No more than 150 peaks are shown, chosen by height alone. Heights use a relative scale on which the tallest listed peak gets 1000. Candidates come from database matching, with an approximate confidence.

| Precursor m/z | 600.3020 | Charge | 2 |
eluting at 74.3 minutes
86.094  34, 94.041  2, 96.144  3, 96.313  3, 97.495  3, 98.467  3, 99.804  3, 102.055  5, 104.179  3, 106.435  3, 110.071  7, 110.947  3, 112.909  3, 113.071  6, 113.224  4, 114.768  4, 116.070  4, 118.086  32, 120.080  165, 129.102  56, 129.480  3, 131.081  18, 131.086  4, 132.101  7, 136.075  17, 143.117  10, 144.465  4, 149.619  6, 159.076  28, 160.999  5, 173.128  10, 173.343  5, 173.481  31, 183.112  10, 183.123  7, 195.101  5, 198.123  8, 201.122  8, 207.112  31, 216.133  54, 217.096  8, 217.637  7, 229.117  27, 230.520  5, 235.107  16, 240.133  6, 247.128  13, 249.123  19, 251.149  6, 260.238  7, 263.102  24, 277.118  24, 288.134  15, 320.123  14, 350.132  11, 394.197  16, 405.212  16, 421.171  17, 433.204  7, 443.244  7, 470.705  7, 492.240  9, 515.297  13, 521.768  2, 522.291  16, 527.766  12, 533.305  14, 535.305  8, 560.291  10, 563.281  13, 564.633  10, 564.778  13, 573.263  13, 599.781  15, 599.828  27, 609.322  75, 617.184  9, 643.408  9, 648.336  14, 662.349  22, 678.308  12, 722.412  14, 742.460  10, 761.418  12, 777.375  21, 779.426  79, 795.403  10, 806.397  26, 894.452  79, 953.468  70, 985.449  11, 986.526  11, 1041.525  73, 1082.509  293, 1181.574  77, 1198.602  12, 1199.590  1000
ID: ASFDGISKFEV
Reliability: almost certain, 99%
Modifications: none | Precursor mass error: +2.0 ppm | Intensity explained: 80% | Bond coverage: 10 of 10 | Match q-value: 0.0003 | Protein: Xaa-Pro dipeptidase (PEPD, P12955) | Neutral mass: 1198.589 Da
Assignments: 118.09 y1 +V, 247.13 y2 +E, 394.20 y3 +F, 522.29 y4 +K, 609.32 y5 +S, 722.41 y6 +I, 779.43 y7 +G, 894.45 y8 +D, 1041.53 y9 +F, 564.78 y10 2+ +S, 159.08 b2 +AS, 421.17 b4 +FD, 678.31 b7 +GIS, 806.40 b8 +K, 953.47 b9 +F, 1082.51 b10 +E, 229.12 y2-H2O, 761.42 y7-H2O, 288.13 b3-H2O, 573.26 b6-H2O, 131.08 a2, 1199.59 p, 173.13 IS-CO internal, 183.11 IS-H2O internal, 198.12 SK-H2O internal, 201.12 IS internal, 207.11 SF-CO internal, 216.13 SK internal, 217.10 SF-H2O internal, 235.11 SF internal, 249.12 FE-CO internal, 263.10 FD internal, 277.12 FE internal, 320.12 FDG internal, 350.13 SFD internal, 405.21 KFE internal, 433.20 FDGI internal, 492.24 SKFE internal, 86.09 imm(L/I), 102.06 imm(E), 120.08 imm(F)

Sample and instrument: The analysed material came from Homo sapiens. No enzymatic digestion preceded the measurement of these peptides. Mass spectrometer: Orbitrap Fusion.